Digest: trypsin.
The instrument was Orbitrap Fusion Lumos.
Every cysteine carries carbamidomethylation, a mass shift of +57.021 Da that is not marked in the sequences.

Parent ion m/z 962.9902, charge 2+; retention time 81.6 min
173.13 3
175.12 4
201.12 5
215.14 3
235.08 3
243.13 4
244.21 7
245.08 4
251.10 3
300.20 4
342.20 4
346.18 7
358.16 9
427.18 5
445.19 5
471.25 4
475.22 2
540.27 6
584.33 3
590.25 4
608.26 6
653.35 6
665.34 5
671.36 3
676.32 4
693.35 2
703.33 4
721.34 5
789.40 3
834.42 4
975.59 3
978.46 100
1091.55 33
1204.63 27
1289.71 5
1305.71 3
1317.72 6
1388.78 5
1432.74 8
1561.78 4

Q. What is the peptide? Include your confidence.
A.
  YSIEDILLPSEVNNYR (confidence 99%)

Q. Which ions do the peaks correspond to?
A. 173.13 (SI-CO internal), 175.12 (y1), 201.12 (SI internal), 215.14 (IE-CO internal), 243.13 (IE internal), 245.08 (ED internal), 251.10 (b2), 342.20 (DIL internal), 346.18 (b3-H2O), 358.16 (IED internal), 445.19 (SIED internal), 471.25 (IEDI internal), 475.22 (b4-H2O), 590.25 (b5-H2O), 608.26 (b5), 665.34 (y5), 693.35 (a6), 703.33 (b6-H2O), 721.34 (b6), 834.42 (b7), 978.46 (y8), 1091.55 (y9), 1204.63 (y10), 1317.72 (y11), 1432.74 (y12), 1561.78 (y13)

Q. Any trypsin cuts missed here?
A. No site was missed.